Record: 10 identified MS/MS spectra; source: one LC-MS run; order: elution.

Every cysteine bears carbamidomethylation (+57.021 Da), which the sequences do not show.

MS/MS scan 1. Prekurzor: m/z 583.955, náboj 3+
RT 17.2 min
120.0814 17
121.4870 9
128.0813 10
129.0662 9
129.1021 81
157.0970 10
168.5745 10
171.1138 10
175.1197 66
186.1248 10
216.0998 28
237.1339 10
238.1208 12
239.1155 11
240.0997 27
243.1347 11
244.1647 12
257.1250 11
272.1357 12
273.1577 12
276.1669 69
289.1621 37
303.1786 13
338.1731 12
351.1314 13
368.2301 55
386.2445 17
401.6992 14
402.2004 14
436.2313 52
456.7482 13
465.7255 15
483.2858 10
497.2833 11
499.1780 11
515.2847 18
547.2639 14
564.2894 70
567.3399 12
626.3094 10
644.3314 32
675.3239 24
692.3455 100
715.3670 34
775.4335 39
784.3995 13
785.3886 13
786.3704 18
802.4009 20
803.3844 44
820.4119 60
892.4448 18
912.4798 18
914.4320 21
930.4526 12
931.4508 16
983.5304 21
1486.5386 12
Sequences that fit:
1) GSKLEEASQQQQFNR | 99%
Calculated monoisotopic mass: 1748.8442 Da; Share of listed intensity explained: 59%; Bond coverage: 12 of 14; Observed mass: 1748.843 Da
Assigned peaks: y1 +R 175.1197 | y2 +N 289.1621 | y3 +F 436.2313 | y4 +Q 564.2894 | y5 +Q 692.3455 | y6 +Q 820.4119 | b3 +GSK 273.1577 | b4 +L 386.2445 | b5 +E 515.2847 | b6 +E 644.3314 | b7 +A 715.3670 | b8 +S 802.4009 | b8²⁺ 401.6992 | b9 +Q 930.4526 | b9²⁺ 465.7255 | y2-NH3 272.1357 | y4-NH3 547.2639 | y5-NH3 675.3239 | y6-NH3 803.3844 | y6-NH3²⁺ 402.2004 | y7-NH3 931.4508 | b4-H2O 368.2301 | b6-H2O 626.3094 | int(SQ) 216.0998 | int(LE) 243.1347 | int(QQ) 257.1250 | F immonium 120.0814

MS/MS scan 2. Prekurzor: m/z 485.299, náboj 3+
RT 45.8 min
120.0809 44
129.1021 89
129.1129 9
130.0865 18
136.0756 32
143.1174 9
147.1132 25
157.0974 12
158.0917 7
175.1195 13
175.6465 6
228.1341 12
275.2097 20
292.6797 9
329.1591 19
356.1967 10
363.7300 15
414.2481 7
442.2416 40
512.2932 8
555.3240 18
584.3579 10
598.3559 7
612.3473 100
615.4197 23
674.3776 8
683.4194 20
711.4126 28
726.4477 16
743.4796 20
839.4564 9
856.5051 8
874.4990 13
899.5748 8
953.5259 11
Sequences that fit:
1) GRDLIGVQNLIKK | 99%
Calculated monoisotopic mass: 1452.8776 Da; Share of listed intensity explained: 74%; Bond coverage: 9 of 12; Observed mass: 1452.875 Da
Assigned peaks: y1 +K 147.1132 | y2 +K 275.2097 | y5 +NLI 615.4197 | y6 +Q 743.4796 | y8 +GV 899.5748 | b3 +GRD 329.1591 | b4 +L 442.2416 | b5 +I 555.3240 | b6 +G 612.3473 | b7 +V 711.4126 | b9 +QN 953.5259 | y1-H2O 129.1021 | y1-NH3 130.0865 | y6-NH3 726.4477 | y6-NH3²⁺ 363.7300 | a4 414.2481 | a7 683.4194 | int(GV) 157.0974 | int(VQ) 228.1341 | int(QNL) 356.1967 | R immonium 129.1129

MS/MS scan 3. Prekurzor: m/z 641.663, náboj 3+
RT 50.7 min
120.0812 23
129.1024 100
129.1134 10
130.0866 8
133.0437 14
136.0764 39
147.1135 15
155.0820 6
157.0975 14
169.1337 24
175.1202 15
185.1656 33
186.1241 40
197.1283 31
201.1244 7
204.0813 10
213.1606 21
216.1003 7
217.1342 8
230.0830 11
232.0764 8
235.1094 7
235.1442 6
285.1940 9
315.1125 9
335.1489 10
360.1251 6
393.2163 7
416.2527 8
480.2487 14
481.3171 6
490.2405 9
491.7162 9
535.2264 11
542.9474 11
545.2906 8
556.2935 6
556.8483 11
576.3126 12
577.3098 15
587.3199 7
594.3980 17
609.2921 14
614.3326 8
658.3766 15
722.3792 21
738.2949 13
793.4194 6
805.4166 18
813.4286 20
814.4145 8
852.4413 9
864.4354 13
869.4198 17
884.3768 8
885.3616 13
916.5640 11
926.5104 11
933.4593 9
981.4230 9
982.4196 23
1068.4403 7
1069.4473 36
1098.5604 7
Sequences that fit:
1) VGKPVICATQM[Oxidation]LESM[Oxidation]VK | 99%
Calculated monoisotopic mass: 1921.9675 Da; Share of listed intensity explained: 35%; Bond coverage: 11 of 16; Observed mass: 1921.967 Da
Assigned peaks: y1 +K 147.1135 | y3 +M[Oxidation]V 393.2163 | y4 +S 480.2487 | y5 +E 609.2921 | y6 +L 722.3792 | y7 +M[Oxidation] 869.4198 | b2 +VG 157.0975 | b3 +K 285.1940 | b5 +PV 481.3171 | b6 +I 594.3980 | b9 +CAT 926.5104 | y1-NH3 130.0866 | y4-CH4SO 416.2527 | y5-CH4SO 545.2906 | y6-CH4SO 658.3766 | y7-CH4SO 805.4166 | y8-H2O²⁺ 490.2405 | a2 129.1024 | C(cam) immonium 133.0437

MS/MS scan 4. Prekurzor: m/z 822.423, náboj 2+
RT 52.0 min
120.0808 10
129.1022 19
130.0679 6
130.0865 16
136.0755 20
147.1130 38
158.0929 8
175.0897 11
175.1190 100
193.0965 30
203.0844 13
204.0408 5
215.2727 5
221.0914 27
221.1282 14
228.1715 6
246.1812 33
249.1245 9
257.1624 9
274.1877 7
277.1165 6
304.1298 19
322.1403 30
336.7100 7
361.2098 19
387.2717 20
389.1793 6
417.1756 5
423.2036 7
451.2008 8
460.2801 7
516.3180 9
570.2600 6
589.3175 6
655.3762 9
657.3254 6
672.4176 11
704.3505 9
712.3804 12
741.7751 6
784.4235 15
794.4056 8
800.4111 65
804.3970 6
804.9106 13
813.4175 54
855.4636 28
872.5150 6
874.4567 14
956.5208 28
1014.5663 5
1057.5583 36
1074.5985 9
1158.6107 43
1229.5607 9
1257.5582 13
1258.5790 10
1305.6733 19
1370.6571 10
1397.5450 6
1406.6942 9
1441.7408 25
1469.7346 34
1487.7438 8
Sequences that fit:
1) GYTFTTTAEREIVR | 99%
Calculated monoisotopic mass: 1642.8315 Da; Share of listed intensity explained: 63%; Bond coverage: 8 of 13; Observed mass: 1642.831 Da
Assigned peaks: y1 +R 175.1190 | y2 +V 274.1877 | y3 +I 387.2717 | y4 +E 516.3180 | y5 +R 672.4176 | y9 1074.5985 | y12²⁺ +TFT 712.3804 | b2 +GY 221.0914 | b3 +T 322.1403 | b5 +FT 570.2600 | b11 1257.5582 | b12 +I 1370.6571 | b13 +V 1469.7346 | y1-NH3 158.0929 | y2-NH3 257.1624 | y6-NH3 784.4235 | y7-NH3 855.4636 | y8-NH3 956.5208 | y9-NH3 1057.5583 | y10-NH3 1158.6107 | y11-NH3 1305.6733 | b2-H2O 203.0844 | b3-H2O 304.1298 | b4-H2O 451.2008 | a2 193.0965 | a13 1441.7408 | parent-H2O²⁺ 813.4175 | int(TF-CO) 221.1282 | int(TF) 249.1245 | F immonium 120.0808 | Y immonium 136.0755

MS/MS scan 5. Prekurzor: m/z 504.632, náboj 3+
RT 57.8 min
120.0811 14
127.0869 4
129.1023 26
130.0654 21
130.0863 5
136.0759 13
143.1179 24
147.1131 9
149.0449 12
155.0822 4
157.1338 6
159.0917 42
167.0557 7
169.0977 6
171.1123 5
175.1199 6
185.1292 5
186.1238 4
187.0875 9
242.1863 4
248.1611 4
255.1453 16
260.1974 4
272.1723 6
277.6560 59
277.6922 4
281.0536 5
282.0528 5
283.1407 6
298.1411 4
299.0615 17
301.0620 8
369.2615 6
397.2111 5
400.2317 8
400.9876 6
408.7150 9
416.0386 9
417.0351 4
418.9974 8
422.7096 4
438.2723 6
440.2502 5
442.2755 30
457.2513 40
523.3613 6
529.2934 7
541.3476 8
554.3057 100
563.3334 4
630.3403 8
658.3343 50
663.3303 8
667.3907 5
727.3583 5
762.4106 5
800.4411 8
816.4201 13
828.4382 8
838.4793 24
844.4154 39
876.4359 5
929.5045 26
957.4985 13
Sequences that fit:
1) LKIPAINVNDSVTK | 90%
Calculated monoisotopic mass: 1510.8719 Da; Share of listed intensity explained: 8%; Bond coverage: 6 of 13; Observed mass: 1510.874 Da
Assigned peaks: y1 +K 147.1131 | y2 +T 248.1611 | y6 663.3303 | y8 +NV 876.4359 | b2 +LK 242.1863 | b5 +IPA 523.3613 | y1-H2O 129.1023 | y1-NH3 130.0863

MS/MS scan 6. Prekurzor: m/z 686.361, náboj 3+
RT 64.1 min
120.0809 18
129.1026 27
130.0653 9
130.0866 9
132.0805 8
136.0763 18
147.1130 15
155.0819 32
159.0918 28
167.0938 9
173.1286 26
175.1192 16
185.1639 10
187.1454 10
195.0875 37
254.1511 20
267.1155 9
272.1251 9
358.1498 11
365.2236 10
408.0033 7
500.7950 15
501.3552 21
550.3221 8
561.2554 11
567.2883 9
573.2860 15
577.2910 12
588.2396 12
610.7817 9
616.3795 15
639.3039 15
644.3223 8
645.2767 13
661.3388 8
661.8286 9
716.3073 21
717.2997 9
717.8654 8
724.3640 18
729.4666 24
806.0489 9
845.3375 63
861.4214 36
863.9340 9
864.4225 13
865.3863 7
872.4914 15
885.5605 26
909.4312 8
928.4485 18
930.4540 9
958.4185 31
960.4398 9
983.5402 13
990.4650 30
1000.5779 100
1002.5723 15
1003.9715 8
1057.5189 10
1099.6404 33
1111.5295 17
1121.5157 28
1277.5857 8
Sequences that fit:
1) GHYTEGAELVDGVLDVVRK | 99%
Calculated monoisotopic mass: 2056.0589 Da; Share of listed intensity explained: 47%; Bond coverage: 12 of 18; Observed mass: 2056.061 Da
Assigned peaks: y1 +K 147.1130 | y4 +VVR 501.3552 | y5 +D 616.3795 | y6 +L 729.4666 | y8 +GV 885.5605 | y9 +D 1000.5779 | y9²⁺ 500.7950 | y10 +V 1099.6404 | y10²⁺ 550.3221 | b2 +GH 195.0875 | b3 +Y 358.1498 | b5 +TE 588.2396 | b7 +GA 716.3073 | b8 +E 845.3375 | b9 +L 958.4185 | y1-H2O 129.1026 | y1-NH3 130.0866 | y9-NH3 983.5402 | a2 167.0938 | int(VDG) 272.1251 | Y immonium 136.0763

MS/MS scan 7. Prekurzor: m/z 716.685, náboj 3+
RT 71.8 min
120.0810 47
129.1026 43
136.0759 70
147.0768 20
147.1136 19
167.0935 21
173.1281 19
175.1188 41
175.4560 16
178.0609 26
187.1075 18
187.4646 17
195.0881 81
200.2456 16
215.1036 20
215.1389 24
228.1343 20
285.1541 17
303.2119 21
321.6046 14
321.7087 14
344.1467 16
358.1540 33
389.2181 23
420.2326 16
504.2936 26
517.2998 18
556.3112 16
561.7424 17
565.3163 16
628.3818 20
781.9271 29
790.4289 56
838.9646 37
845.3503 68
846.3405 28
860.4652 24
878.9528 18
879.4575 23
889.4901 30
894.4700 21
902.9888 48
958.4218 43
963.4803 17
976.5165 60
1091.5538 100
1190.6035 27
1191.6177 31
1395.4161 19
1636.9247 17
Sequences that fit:
1) GHYTEGAELVDSVLDCVRK | 99%
Calculated monoisotopic mass: 2147.0317 Da; Share of listed intensity explained: 48%; Bond coverage: 10 of 18; Observed mass: 2147.033 Da
Assigned peaks: y1 +K 147.1136 | y2 +R 303.2119 | y6 790.4289 | y7 +V 889.4901 | y8 +S 976.5165 | y9 +D 1091.5538 | y10 +V 1190.6035 | b2 +GH 195.0881 | b3 +Y 358.1540 | b8 845.3503 | b9 +L 958.4218 | y1-H2O 129.1026 | a2 167.0935 | int(SV) 187.1075 | int(VD) 215.1036 | Y immonium 136.0759

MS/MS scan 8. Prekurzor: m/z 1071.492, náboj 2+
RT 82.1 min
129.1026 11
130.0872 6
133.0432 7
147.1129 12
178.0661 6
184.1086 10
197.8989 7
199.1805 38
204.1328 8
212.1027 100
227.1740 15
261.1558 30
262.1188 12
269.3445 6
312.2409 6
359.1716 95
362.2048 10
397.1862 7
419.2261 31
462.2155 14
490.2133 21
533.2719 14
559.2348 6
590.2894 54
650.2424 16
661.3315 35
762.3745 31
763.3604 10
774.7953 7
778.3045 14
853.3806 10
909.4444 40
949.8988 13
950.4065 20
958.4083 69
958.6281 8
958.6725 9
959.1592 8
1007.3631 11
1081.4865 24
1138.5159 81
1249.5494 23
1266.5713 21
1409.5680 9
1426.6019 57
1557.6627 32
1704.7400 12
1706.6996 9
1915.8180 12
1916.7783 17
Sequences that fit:
1) IIPNFMCQGGDFTAGNGTGGK | 99%
Calculated monoisotopic mass: 2140.9670 Da; Share of listed intensity explained: 84%; Bond coverage: 15 of 20; Observed mass: 2140.969 Da
Assigned peaks: y1 +K 147.1129 | y2 +G 204.1328 | y3 +G 261.1558 | y4 +T 362.2048 | y5 +G 419.2261 | y6 +N 533.2719 | y7 +G 590.2894 | y8 +A 661.3315 | y9 +T 762.3745 | y10 +F 909.4444 | y12 +GD 1081.4865 | y13 +G 1138.5159 | y14 +Q 1266.5713 | y15 +C 1426.6019 | y19 1915.8180 | y19²⁺ 958.4083 | b2 +II 227.1740 | y1-H2O 129.1026 | y1-NH3 130.0872 | y14-NH3 1249.5494 | y15-NH3 1409.5680 | y19-NH3²⁺ 949.8988 | a2 199.1805 | int(PN-CO) 184.1086 | int(PN) 212.1027 | int(NF) 262.1188 | int(PNF) 359.1716 | int(PNFM) 490.2133 | int(PNFMC) 650.2424 | int(PNFMCQ) 778.3045 | C(cam) immonium 133.0432 | y19-NH3²⁺ iso1 950.4065

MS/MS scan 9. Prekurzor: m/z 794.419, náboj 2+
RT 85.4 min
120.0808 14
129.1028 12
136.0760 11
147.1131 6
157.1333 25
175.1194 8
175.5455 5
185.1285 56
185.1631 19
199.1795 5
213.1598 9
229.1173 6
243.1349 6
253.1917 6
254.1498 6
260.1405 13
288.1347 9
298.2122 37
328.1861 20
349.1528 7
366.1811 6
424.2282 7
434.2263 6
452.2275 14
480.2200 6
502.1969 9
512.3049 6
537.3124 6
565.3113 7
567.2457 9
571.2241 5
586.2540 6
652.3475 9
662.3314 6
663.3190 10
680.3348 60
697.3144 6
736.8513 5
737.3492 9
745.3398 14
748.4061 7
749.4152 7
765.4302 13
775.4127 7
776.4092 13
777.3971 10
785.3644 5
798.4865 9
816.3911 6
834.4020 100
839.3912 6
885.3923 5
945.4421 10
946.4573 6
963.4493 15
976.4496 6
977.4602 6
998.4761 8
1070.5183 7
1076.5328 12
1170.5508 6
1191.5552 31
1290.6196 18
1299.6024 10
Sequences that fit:
1) AILVDLEPGTMDSVK | 99%
Calculated monoisotopic mass: 1586.8226 Da; Share of listed intensity explained: 58%; Bond coverage: 9 of 14; Observed mass: 1586.823 Da
Assigned peaks: y1 +K 147.1131 | y6 680.3348 | y7 +G 737.3492 | y8 +P 834.4020 | y9 +E 963.4493 | y10 +L 1076.5328 | y11 +D 1191.5552 | y12 +V 1290.6196 | b2 +AI 185.1285 | b3 +L 298.2122 | b5 +VD 512.3049 | y1-H2O 129.1028 | y8-H2O 816.3911 | y9-H2O 945.4421 | a2 157.1333 | int(LV-CO) 185.1631 | int(LV) 213.1598 | int(DL) 229.1173 | int(LE) 243.1349 | int(LVD) 328.1861 | int(PGTMD) 502.1969

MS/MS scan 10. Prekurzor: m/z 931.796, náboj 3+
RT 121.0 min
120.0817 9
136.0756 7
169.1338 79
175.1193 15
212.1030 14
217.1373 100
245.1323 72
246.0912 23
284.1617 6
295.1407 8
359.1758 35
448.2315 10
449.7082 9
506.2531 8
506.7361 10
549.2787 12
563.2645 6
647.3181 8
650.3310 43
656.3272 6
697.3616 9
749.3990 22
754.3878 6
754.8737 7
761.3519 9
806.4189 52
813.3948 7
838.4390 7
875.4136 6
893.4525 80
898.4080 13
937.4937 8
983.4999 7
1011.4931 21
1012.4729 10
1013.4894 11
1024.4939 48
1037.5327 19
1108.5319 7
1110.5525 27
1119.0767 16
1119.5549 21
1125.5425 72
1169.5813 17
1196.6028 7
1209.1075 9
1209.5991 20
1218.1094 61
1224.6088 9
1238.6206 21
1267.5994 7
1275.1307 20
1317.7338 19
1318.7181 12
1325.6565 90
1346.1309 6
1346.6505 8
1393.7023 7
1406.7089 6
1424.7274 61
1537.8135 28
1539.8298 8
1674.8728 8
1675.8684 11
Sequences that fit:
1) LMNPTYGDLNHLVSLTMSGVTTCLR | 99%
Calculated monoisotopic mass: 2792.3659 Da; Share of listed intensity explained: 72%; Bond coverage: 18 of 24; Observed mass: 2792.366 Da
Assigned peaks: y1 +R 175.1193 | y3 +CL 448.2315 | y4 +T 549.2787 | y5 +T 650.3310 | y6 +V 749.3990 | y7 +G 806.4189 | y8 +S 893.4525 | y9 +M 1024.4939 | y10 +T 1125.5425 | y11 +L 1238.6206 | y12 +S 1325.6565 | y13 +V 1424.7274 | y14 +L 1537.8135 | y15 +H 1674.8728 | y19²⁺ 1037.5327 | y21²⁺ +TY 1169.5813 | y22²⁺ +P 1218.1094 | y23²⁺ +N 1275.1307 | b2 +LM 245.1323 | b3 +N 359.1758 | y13-H2O 1406.7089 | y20-NH3²⁺ 1110.5525 | y22-H2O²⁺ 1209.1075 | y22-NH3²⁺ 1209.5991 | a2 217.1373 | int(NP) 212.1030 | int(MN) 246.0912 | Y immonium 136.0756 | y15 iso1 1675.8684

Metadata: The proteins underwent trypsin digestion. Acquired on Q Exactive HF.